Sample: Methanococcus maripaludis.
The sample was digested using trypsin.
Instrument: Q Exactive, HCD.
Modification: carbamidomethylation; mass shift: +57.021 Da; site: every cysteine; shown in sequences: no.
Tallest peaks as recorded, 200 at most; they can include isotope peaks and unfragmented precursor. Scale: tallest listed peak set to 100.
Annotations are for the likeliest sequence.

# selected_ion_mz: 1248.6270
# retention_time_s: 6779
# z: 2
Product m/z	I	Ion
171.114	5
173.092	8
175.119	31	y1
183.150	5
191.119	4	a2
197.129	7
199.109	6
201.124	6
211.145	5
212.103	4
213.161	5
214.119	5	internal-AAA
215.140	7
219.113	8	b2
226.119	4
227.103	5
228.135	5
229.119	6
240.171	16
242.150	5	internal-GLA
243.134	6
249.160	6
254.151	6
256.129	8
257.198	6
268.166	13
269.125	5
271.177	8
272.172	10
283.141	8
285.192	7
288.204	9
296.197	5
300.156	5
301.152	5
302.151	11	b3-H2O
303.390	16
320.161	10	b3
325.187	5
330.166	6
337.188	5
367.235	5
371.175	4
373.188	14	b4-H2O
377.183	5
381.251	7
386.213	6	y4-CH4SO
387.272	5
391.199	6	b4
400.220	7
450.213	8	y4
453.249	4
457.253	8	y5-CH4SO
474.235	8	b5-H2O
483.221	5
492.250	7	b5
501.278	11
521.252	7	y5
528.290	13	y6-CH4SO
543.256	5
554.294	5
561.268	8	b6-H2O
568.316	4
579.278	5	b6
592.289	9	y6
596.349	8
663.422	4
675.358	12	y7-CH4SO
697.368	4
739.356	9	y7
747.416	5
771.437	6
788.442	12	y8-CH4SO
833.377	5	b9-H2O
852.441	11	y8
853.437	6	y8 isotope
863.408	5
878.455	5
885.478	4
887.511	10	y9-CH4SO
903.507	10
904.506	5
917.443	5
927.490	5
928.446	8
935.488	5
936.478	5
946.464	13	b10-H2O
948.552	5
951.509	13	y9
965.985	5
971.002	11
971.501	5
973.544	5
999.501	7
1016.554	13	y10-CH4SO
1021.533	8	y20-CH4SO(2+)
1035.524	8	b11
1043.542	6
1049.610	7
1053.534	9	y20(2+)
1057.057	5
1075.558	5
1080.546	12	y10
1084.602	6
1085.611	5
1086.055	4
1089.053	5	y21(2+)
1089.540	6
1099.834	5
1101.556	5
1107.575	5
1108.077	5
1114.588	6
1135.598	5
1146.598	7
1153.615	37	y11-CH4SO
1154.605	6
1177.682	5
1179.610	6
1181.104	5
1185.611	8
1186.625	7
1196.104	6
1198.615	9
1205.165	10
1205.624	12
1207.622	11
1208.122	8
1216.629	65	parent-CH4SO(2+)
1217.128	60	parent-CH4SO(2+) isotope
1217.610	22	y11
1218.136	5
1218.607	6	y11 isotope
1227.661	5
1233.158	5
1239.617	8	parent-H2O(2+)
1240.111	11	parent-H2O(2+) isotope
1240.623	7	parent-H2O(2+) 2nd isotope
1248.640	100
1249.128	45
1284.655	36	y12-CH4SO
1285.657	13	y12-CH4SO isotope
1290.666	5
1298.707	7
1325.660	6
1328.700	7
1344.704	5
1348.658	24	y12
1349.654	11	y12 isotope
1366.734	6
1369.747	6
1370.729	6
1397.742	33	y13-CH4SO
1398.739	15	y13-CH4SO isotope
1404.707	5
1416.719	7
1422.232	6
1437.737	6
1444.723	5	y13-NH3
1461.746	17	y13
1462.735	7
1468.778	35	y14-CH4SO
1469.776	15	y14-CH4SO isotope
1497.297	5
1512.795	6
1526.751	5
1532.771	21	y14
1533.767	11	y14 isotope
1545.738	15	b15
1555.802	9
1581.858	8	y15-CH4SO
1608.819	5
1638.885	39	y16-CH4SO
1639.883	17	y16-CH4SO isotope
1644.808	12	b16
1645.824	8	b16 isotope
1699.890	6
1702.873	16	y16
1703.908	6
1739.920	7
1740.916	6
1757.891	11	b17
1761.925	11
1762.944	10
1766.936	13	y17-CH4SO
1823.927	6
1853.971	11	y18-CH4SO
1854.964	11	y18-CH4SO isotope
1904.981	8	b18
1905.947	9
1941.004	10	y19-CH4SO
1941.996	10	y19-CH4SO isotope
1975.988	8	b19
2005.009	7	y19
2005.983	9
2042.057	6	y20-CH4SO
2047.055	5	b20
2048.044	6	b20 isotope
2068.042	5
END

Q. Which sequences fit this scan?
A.
  AFTATSSQGLALMHEVLFAAAGM[Oxidation]R (98%)

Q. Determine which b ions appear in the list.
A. b2, b3, b4, b5, b6, b11, b15, b16, b17, b18, b19 and b20.

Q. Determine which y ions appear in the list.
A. y1, y4, y5, y6, y7, y8, y9, y10, y11, y12, y13, y14, y16, y19, y20 and y21.

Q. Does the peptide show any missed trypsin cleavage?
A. Zero.

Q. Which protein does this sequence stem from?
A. Pyruvate synthase subunit PorA (porC, Q9P9E5), residues 76 to 99; number of other genes with the same peptide: 4.